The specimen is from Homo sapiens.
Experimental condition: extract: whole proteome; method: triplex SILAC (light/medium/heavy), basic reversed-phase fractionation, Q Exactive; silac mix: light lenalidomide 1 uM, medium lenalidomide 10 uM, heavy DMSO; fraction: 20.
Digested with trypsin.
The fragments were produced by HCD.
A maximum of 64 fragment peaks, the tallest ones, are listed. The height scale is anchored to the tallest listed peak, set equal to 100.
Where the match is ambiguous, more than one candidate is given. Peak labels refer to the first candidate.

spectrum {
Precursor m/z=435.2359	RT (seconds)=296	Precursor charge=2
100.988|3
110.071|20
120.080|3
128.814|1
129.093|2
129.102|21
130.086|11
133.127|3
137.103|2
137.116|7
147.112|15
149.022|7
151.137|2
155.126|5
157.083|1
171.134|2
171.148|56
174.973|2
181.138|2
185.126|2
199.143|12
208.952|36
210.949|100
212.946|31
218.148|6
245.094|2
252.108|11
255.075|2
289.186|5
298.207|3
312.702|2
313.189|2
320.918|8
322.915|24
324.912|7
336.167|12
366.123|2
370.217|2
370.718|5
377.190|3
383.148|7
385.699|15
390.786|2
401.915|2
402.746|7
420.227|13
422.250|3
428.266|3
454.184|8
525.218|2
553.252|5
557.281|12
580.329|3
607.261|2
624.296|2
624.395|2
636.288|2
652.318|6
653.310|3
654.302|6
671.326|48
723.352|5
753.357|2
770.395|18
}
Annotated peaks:
  147.112 y1 +K
  218.148 y2 +A
  289.186 y3 +A
  420.227 y4 +M
  557.281 y5 +H
  671.326 y6 +N
  336.167 y6²⁺
  770.395 y7 +V
  385.699 y7²⁺
  199.143 b2 +VV
  313.189 b3 +N
  652.318 b6 +HMA
  723.352 b7 +A
  129.102 y1-H2O
  130.086 y1-NH3
  654.302 y6-NH3
  753.357 y7-NH3
  377.190 y7-NH3²⁺
  171.148 a2
  252.108 internal-NH
  383.148 internal-NHM
  454.184 internal-NHMA
  110.071 immonium H
Potential peptides:
1. VVNHMAAK [0.99]
Calculated monoisotopic mass: 868.4589 Da
Mass error: -1.9 ppm
Bonds covered: 7 of 7
Protein: Serine/threonine-protein kinase ULK4 (ULK4, Q96C45)
Position in protein: 620-627
Organism: Homo sapiens
Precursor neutral mass: 868.457 Da